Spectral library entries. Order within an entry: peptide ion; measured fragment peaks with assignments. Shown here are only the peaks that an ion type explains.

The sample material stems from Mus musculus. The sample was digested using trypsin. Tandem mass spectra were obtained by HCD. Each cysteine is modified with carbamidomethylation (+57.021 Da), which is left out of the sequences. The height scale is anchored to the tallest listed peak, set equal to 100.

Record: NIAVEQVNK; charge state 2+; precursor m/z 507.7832
101.072 11 immonium Q
102.056 11 immonium E
129.102 45 y1-18
130.086 14 y1-17
147.113 31 y1
200.139 100 a2
228.134 34 b2
261.156 15 y2
299.172 11 b3
357.175 5 VEQ internal
360.225 6 y3
428.214 11 AVEQ internal
488.283 10 y4
617.323 5 y5
716.392 5 y6
787.429 18 y7
Assignment confidence: very strong, 99%